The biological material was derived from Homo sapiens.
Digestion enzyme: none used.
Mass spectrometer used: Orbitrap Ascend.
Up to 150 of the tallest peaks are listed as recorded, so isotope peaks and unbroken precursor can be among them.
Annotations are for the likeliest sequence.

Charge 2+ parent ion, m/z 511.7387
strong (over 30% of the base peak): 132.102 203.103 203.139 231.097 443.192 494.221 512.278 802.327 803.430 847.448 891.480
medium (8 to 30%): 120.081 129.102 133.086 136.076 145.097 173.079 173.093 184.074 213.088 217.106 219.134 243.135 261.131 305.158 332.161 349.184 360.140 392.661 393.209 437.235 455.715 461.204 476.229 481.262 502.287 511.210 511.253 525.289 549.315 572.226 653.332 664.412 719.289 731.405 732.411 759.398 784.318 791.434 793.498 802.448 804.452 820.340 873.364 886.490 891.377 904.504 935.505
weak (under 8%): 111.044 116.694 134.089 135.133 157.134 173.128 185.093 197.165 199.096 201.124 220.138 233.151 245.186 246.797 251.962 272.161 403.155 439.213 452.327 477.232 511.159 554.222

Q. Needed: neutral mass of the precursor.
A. In daltons, 1021.463, from (m/z − 1.00728) × 2.

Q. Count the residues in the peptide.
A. It has 9 residues.

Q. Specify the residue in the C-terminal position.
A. Leucine or isoleucine, L/I.

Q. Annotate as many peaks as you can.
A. 120.081 is imm F, 132.102 is y1, 203.103 is a2, 203.139 is y2, 213.088 is b2-H2O, 231.097 is b2, 360.140 is b3, 461.204 is internal-PDFT, 572.226 is b5, 719.289 is b6, 802.327 is b7-H2O, 820.340 is b7, 873.364 is b8-H2O, 891.377 is b8

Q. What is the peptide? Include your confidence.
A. TEEPDFTAL
Probability: 99%
Competing matches: none in contention

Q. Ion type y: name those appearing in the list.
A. y1 and y2.

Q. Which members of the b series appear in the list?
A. b2, b3, b5, b6, b7 and b8.

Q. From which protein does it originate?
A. Retinoblastoma-associated protein (RB1, P06400), residues 52 to 60.